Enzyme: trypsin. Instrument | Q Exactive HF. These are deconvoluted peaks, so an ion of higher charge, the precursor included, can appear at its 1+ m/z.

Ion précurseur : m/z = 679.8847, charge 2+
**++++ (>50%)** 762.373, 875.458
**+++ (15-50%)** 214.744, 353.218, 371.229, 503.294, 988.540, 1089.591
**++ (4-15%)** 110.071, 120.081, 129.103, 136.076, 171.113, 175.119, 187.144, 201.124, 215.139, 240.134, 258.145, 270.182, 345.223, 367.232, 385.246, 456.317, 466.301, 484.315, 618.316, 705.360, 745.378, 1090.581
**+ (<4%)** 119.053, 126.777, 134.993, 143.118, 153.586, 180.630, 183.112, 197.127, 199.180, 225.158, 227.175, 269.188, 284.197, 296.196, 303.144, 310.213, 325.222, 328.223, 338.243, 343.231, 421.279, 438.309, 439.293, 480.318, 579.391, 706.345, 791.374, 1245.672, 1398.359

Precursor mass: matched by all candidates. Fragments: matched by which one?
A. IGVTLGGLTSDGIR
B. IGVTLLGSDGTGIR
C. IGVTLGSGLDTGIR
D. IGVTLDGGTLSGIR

IGVTLLGSDGTGIR, choice B. b and y ions matched to peaks: 10 for A, 14 for B, 10 for C and 10 for D.

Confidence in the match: 0.99
Matched peaks: 143.118 [a2]; 171.113 [b2]; 175.119 [y1]; 183.112 [int(VT-H2O)]; 187.144 [int(TL-CO)]; 197.127 [int(TL-H2O)]; 199.180 [int(LL-CO)]; 201.124 [int(VT)]; 215.139 [int(TL)]; 227.175 [int(LL)]; 240.134 [int(GVT-H2O)]; 258.145 [int(GVT)]; 270.182 [b3]; 284.197 [int(LLG)]; 310.213 [int(TLL-H2O)]; 328.223 [int(TLL)]; 343.231 [a4]; 345.223 [y3]; 353.218 [b4-H2O]; 371.229 [b4]; 385.246 [int(TLLG)]; 456.317 [a5]; 466.301 [b5-H2O]; 484.315 [b5]; 503.294 [y5]; 579.391 [b6-H2O]; 618.316 [y6]; 705.360 [y7]; 762.373 [y8]; 875.458 [y9]; 988.540 [y10]; 1089.591 [y11]; 1245.672 [y13]